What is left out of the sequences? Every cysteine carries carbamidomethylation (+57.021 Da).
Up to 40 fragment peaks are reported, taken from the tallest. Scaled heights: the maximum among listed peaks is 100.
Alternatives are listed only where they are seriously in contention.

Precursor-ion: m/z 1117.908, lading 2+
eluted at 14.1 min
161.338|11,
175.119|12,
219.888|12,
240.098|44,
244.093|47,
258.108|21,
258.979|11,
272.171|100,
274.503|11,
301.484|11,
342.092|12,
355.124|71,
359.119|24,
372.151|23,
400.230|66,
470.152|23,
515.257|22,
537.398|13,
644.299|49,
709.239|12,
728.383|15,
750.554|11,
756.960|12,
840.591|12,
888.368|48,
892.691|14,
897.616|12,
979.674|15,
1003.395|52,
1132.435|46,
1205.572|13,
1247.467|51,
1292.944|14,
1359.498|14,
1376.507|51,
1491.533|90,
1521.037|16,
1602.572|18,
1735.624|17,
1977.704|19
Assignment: EQDQDQDEDEDEDEDQPR
Match confidence: almost certain
Not ruled out: -
Mods: none
Chemical formula: C84H123N25O47
Theoretical neutral mass: 2233.8003 Da
Share of listed intensity explained: 75%
Bond coverage: 12 of 17
Precursor neutral mass: 2233.801 Da
Order not shown by the fragments: E1-Q2, D3-Q6, E12-D13
Assigned peaks:
| m/z | ion |
|---|---|
| 175.119 | y1 |
| 240.098 | b2-H2O |
| 244.093 | int(QD) |
| 258.108 | b2 |
| 272.171 | y2 |
| 355.124 | b3-H2O |
| 359.119 | int(DQD) |
| 372.151 | int(QDQ) |
| 400.230 | y3 |
| 515.257 | y4 |
| 644.299 | y5 |
| 888.368 | y7 |
| 1003.395 | y8 |
| 1132.435 | y9 |
| 1247.467 | y10 |
| 1376.507 | y11 |
| 1491.533 | y12 |
| 1602.572 | y13-NH3 |
| 1977.704 | y16 |

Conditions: The material is from Glycine max. Experimental condition: material: seed (soy ingredient); extract: Tris-HCl urea DTT PVPP buffer, tryptic digest. Proteolysis was carried out with trypsin. These are HCD spectra acquired on Q Exactive.